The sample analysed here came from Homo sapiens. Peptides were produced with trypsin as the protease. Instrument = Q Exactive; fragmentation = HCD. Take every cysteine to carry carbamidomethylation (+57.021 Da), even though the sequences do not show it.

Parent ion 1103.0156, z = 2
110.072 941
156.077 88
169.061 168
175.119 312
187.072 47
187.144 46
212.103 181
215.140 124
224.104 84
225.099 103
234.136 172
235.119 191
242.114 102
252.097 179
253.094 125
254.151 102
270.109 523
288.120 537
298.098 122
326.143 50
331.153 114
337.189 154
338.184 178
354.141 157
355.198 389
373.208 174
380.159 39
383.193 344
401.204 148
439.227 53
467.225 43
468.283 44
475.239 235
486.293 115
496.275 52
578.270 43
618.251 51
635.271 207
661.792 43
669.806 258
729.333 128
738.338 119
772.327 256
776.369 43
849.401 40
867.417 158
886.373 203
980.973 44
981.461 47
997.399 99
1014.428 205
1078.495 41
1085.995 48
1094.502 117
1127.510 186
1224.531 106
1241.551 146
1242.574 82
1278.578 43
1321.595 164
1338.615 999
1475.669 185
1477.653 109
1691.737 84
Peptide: EGTLITDHPNIQNHCHYR, probability 0.99
Modifications: only the fixed ones
Share of listed intensity explained: 78%
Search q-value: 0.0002
Protein match: Disintegrin and metalloproteinase domain-containing protein 9 (ADAM9, Q13443)
Protein positions: 100-117
Taxon: Homo sapiens
Fragment assignments: y1 = 175.119 | y2 = 338.184 | y3 = 475.239 | y4 = 635.271 | y5 = 772.327 | y6 = 886.373 | y7 = 1014.428 | y8 = 1127.510 | y9 = 1241.551 | y10 = 1338.615 | y10 2+ = 669.806 | y11 = 1475.669 | y11 2+ = 738.338 | y13 = 1691.737 | b2 = 187.072 | b3 = 288.120 | b4 = 401.204 | b8 = 867.417 | b10 = 1078.495 | y4-NH3 = 618.251 | y7-NH3 = 997.399 | y9-NH3 = 1224.531 | y10-NH3 = 1321.595 | b2-H2O = 169.061 | b3-H2O = 270.109 | b4-H2O = 383.193 | b5-H2O = 496.275 | b8-H2O = 849.401 | a4 = 373.208 | p-NH3 2+ = 1094.502 | int. TL-CO = 187.144 | int. PN = 212.103 | int. TL = 215.140 | int. DH-CO = 225.099 | int. HP = 235.119 | int. DH = 253.094 | int. HC = 298.098 | int. TDH = 354.141 | int. ITDH = 467.225 | immonium H = 110.072